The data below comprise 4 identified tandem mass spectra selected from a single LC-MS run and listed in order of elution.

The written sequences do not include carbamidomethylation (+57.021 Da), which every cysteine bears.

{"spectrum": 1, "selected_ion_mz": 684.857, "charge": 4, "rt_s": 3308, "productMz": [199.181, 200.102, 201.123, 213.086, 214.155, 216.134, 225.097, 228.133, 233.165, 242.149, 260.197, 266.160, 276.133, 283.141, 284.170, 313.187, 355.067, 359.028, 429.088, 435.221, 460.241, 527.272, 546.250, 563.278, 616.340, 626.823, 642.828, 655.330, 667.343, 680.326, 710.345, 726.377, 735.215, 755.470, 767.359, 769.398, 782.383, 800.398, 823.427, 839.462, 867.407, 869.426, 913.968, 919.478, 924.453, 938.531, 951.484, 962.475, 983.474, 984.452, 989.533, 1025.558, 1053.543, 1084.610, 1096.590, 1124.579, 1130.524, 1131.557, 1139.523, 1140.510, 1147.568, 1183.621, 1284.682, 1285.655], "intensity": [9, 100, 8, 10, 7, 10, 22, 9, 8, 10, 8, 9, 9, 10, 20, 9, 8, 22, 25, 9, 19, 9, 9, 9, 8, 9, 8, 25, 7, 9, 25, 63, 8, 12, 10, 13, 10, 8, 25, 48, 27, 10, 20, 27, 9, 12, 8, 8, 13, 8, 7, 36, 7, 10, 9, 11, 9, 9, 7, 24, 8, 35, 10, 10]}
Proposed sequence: AQIQQFHSQIAAQTSASVLAEELHK selected as M+1
Confidence in the match: fairly confident
Theoretical neutral mass: 2734.4038 Da | From protein: Kinectin (KTN1, Q86UP2) | Protein's organism: Homo sapiens
Peak labels: {"200.102": "b2", "726.377": "y6", "839.462": "y7", "1025.558": "y9", "1183.621": "y11", "655.330": "y5", "284.170": "y2", "769.398": "y15-NH3++", "938.531": "y8", "1284.682": "y12", "1096.590": "y10", "626.823": "b11++", "266.160": "y2-H2O", "313.187": "b3"}

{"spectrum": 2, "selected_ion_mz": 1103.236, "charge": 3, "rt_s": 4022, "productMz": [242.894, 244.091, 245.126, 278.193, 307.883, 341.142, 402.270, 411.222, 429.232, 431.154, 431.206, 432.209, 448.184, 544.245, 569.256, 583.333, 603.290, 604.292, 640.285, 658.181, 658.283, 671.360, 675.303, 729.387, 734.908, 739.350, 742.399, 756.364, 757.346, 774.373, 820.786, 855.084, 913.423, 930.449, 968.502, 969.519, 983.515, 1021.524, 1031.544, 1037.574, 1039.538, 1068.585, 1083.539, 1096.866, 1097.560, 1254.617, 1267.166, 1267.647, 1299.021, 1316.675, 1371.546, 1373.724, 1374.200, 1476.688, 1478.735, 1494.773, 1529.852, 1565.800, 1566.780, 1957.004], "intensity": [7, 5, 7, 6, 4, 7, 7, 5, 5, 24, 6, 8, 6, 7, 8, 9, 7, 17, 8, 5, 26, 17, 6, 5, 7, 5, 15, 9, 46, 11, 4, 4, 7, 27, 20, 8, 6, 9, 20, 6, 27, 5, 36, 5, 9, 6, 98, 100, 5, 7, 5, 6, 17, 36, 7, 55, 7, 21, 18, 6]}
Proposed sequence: QGFDLNVPGGEIDASLKAPDVDVNIAGPDAALK selected as M+1
Confidence in the match: fairly confident
Theoretical neutral mass: 3305.6780 Da | From protein: Neuroblast differentiation-associated protein AHNAK (AHNAK, Q09666) | Protein's organism: Homo sapiens
Peak labels: {"1267.166": "y26++", "1494.773": "y15", "757.346": "b7-NH3", "658.283": "b6-NH3", "431.154": "b4-NH3", "1565.800": "y16", "1031.544": "y21-H2O++", "671.360": "y7", "742.399": "y8", "774.373": "b7", "756.364": "b7-H2O", "640.285": "PDVDVN internal", "969.519": "y10", "544.245": "b5-NH3", "1478.735": "y30-H2O++", "402.270": "y4", "1316.675": "y27++", "341.142": "PGGE internal", "675.303": "b6", "1373.724": "y28++", "448.184": "b4", "1096.866": "prec-H2O+++", "244.091": "GGE internal", "1068.585": "y11"}

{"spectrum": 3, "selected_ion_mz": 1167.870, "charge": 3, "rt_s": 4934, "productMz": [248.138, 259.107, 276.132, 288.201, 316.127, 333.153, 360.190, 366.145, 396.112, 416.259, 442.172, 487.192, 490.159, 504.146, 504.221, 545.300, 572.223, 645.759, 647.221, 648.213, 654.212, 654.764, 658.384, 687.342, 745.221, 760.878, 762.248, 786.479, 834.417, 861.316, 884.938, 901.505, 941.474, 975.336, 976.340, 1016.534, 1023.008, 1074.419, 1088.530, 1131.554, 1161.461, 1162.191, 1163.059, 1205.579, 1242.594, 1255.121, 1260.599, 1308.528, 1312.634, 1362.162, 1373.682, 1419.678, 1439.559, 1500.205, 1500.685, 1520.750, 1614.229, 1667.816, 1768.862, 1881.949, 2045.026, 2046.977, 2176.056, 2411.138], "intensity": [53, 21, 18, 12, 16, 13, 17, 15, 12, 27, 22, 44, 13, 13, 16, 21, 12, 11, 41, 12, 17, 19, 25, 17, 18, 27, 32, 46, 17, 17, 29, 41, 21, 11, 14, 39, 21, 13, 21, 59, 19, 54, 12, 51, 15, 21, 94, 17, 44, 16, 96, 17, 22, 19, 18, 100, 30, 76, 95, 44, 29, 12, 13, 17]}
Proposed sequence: QFGGNCDVDVSFMYLTFFLEDDDKLEQIR
Confidence in the match: confident
Theoretical neutral mass: 3500.5905 Da | From protein: Tryptophan--tRNA ligase, cytoplasmic (WARS1, P23381) | Protein's organism: Homo sapiens
Peak labels: {"1520.750": "y12", "1373.682": "y11", "1768.862": "y14", "1260.599": "y10", "1667.816": "y13", "1131.554": "y9", "1162.191": "prec-NH3+++", "248.138": "a2", "1205.579": "y19++", "786.479": "y6", "487.192": "b5-NH3", "1881.949": "y15", "1312.634": "y21++", "901.505": "y7", "647.221": "b6-NH3", "1016.534": "y8", "762.248": "b7-NH3", "2045.026": "y16", "884.938": "y14++", "416.259": "y3", "760.878": "y12++", "658.384": "y5", "1439.559": "b13-H2O", "1255.121": "y20++", "545.300": "y4", "1023.008": "y16++", "259.107": "b2-NH3", "1088.530": "y17++", "941.474": "y15++", "1161.461": "b11-H2O", "276.132": "b2", "1308.528": "b12-H2O", "687.342": "y11++", "834.417": "y13++", "1419.678": "y23++", "861.316": "b8-NH3", "316.127": "b3-NH3", "1362.162": "y22++", "504.221": "b5", "1242.594": "y10-H2O", "366.145": "SFM internal", "976.340": "b9-NH3", "2176.056": "y17", "1074.419": "b10-H2O", "333.153": "b3", "490.159": "CDVD internal", "288.201": "y2"}

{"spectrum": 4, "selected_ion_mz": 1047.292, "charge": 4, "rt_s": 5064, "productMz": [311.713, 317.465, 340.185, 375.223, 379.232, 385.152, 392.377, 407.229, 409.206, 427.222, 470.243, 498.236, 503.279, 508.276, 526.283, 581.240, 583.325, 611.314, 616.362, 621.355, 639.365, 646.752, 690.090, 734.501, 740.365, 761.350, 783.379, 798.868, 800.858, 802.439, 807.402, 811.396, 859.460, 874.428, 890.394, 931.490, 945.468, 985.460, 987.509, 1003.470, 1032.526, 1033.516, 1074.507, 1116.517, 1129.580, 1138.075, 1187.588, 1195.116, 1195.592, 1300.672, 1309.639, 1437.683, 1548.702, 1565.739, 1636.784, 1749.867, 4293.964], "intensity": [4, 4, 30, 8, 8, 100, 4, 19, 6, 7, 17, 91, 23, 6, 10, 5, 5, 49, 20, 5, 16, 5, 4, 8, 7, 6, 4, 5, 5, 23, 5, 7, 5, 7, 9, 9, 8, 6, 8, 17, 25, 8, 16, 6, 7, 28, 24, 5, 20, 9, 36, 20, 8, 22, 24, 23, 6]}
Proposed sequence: QLCLIEAQTMEALLALLPELSVLAQQNYTEWLQDLK
Confidence in the match: fairly confident
Theoretical neutral mass: 4185.1742 Da | From protein: Ribosome-binding protein 1 (RRBP1, Q9P2E9) | Protein's organism: Homo sapiens
Peak labels: {"385.152": "b3-NH3", "498.236": "b4-NH3", "611.314": "b5-NH3", "1309.639": "y10", "340.185": "LPE internal", "1138.075": "y19++", "1032.526": "y8", "1636.784": "y13", "1749.867": "y14", "503.279": "y4", "802.439": "y6", "1565.739": "y12", "1195.592": "y9", "616.362": "y5", "1437.683": "y11", "639.365": "PELSVL internal", "526.283": "PELSV internal", "931.490": "y7", "375.223": "y3", "811.396": "b7-NH3", "740.365": "b6-NH3", "783.379": "y12++"}

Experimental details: Organism(s): Homo sapiens. Conditions of this sample: run type: fraction series; material: primary fibroblasts, quiescent; genotype: mixed 1:1: Atg5 knockout and wild type with vector; method: SILAC 13C6 Arg/Lys heavy (wild type) vs light (Atg5-/-), high-pH fractionation, Q Exactive; silac mix: heavy wild type plus vector, light Atg5-/-; fraction: fraction 5. Digestion enzyme: trypsin. The method of fragmentation was HCD.